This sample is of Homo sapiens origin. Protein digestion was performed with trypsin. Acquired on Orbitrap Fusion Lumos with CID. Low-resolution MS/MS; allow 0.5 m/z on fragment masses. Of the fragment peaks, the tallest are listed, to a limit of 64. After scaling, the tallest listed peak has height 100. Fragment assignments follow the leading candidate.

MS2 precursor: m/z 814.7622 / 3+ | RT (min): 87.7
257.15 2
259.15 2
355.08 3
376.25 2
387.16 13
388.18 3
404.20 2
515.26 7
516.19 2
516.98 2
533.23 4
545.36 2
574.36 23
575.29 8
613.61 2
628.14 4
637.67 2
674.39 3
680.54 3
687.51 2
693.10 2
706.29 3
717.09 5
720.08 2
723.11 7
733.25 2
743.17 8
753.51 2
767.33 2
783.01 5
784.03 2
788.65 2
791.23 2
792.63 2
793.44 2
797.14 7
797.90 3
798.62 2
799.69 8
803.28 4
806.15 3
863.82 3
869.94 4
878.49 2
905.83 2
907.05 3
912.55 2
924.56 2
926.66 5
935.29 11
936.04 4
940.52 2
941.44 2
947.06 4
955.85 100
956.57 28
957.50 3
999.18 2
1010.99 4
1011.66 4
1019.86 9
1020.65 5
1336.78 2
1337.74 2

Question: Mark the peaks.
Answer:
| m/z | ion |
|---|---|
| 376.25 | y(1) |
| 574.36 | y(3) |
| 628.14 | y(9)²⁺ |
| 743.17 | y(11)²⁺ |
| 799.69 | y(12)²⁺ |
| 907.05 | y(14)²⁺ |
| 955.85 | y(15)²⁺ |
| 1019.86 | y(16)²⁺ |
| 533.23 | b(4) |
| 935.29 | b(16)²⁺ |
| 387.16 | b(3)-H2O |
| 515.26 | b(4)-H2O |
| 940.52 | b(8)-H2O |
| 575.29 | y(3) 13C |

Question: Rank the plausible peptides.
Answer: EFQQPSQITESTIHEIPTK[+229.1629]
Conf.: almost certain